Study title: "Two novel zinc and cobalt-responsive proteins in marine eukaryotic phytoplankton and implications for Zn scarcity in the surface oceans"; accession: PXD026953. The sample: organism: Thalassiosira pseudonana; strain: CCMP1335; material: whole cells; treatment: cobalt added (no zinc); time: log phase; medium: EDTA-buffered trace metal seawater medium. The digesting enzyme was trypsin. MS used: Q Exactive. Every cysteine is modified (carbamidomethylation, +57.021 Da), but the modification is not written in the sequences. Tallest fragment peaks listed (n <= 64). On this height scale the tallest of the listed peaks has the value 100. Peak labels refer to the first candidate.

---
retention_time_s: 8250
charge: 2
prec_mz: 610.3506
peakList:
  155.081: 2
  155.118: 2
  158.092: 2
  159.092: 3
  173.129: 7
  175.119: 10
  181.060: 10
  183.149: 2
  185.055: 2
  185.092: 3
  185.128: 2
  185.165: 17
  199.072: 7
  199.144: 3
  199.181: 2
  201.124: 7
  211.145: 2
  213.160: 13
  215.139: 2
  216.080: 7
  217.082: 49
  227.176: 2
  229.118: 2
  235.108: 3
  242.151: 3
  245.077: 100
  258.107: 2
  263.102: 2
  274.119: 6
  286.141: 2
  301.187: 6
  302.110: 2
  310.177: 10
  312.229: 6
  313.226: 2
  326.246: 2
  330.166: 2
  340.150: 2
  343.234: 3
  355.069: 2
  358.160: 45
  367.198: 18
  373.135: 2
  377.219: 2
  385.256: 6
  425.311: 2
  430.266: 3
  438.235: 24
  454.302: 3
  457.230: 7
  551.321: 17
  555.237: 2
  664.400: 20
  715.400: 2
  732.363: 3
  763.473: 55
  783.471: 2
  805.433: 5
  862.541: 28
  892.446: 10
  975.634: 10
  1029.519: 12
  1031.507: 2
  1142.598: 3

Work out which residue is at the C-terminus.
Lysine, i.e. K.

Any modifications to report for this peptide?
No, none.

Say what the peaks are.
y2 +YK 310.177
y3 +G 367.198
y4 +A 438.235
y5 +L 551.321
y6 +I 664.400
y7 +V 763.473
y8 +V 862.541
y9 +L 975.634
b2 +DE 245.077
b3 +L 358.160
b4 +V 457.230
b3-H2O 340.150
a2 217.082
a3 330.166
LA internal 185.128
LV-CO internal 185.165
VV internal 199.144
IL-CO internal 199.181
LV internal 213.160
IL internal 227.176
LAG internal 242.151
LVV internal 312.229
VIL internal 326.246
LVVI internal 425.311

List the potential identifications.
DELVVILAGYK
How sure: secure, 99%

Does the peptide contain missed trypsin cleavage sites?
The peptide contains none.

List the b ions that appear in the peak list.
b2, b3 and b4.

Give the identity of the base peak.
The ion b2 accounts for m/z 245.077: the first 2 residues (DE), charge 1+.

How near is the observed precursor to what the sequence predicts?
Using the theoretical m/z of 610.3503, one obtains an error of +0.5 ppm.